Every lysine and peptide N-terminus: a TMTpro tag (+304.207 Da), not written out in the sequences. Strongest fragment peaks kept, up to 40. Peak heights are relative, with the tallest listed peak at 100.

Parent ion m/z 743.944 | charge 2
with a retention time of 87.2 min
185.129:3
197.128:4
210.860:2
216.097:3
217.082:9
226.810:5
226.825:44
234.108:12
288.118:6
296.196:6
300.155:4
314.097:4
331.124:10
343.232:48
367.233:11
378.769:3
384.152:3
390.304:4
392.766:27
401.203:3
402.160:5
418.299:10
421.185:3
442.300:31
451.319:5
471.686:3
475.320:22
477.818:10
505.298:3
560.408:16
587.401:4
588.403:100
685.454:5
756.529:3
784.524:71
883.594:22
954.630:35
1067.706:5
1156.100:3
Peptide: LGIPVVAIADTN 0.99
From protein: Small ribosomal subunit protein uS2 (rpsB, Q6MGY6) | Precursor neutral mass: 1485.873 Da | Termini: one end was not made by the enzyme
Assigned peaks:
185.129:3 = int(AI)
197.128:4 = int(PV)
210.860:2 = unassigned
216.097:3 = y2-18
217.082:9 = y2-17
226.810:5 = unassigned
226.825:44 = unassigned
234.108:12 = y2
288.118:6 = int(ADT)
296.196:6 = int(PVV)
300.155:4 = int(IAD)
314.097:4 = unassigned
331.124:10 = y3-18
343.232:48 = unassigned
367.233:11 = int(GIPV)
378.769:3 = unassigned
384.152:3 = unassigned
390.304:4 = a1
392.766:27 = unassigned
401.203:3 = int(IADT)
402.160:5 = y4-18
418.299:10 = b1
421.185:3 = unassigned
442.300:31 = unassigned
451.319:5 = unassigned
471.686:3 = unassigned
475.320:22 = b2
477.818:10 = unassigned
505.298:3 = unassigned
560.408:16 = a3
587.401:4 = unassigned
588.403:100 = b3
685.454:5 = b4
756.529:3 = a5
784.524:71 = b5
883.594:22 = b6
954.630:35 = b7
1067.706:5 = b8
1156.100:3 = unassigned

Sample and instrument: Digested with trypsin. Spectrometer: Orbitrap Fusion Lumos.